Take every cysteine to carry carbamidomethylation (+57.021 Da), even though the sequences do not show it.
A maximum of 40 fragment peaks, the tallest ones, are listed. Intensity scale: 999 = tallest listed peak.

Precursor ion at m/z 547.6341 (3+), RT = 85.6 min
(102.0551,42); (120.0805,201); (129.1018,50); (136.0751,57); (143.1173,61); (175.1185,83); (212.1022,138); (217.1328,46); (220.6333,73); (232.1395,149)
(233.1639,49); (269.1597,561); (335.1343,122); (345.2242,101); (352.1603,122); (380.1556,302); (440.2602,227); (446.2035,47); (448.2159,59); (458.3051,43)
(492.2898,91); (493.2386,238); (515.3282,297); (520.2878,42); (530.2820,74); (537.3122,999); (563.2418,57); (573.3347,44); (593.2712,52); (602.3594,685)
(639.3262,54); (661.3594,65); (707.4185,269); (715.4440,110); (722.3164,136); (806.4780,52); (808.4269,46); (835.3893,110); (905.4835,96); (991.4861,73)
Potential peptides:
#1 M(+15.99)LGQFELVGIPPAPR | very high
Modifications: oxidation on M1; Monoisotopic mass: 1639.8756 Da; Intensity explained: 48%; Cleavages seen: 9 of 14; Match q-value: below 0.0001
Assigned peaks:
mz,ion
175.1185,y1
440.2602,y4
220.6333,y4(2+)
537.3122,y5
269.1597,y5(2+)
707.4185,y7
806.4780,y8
446.2035,b4
593.2712,b5
722.3164,b6
835.3893,b7
991.4861,b9
520.2878,y5-NH3
102.0551,E immonium
120.0805,F immonium

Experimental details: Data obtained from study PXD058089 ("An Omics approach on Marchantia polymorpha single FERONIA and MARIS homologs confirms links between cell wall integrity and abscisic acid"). The sample was prepared from Marchantia polymorpha. Enzyme used for proteolysis: trypsin. Setup: Q Exactive Plus, HCD.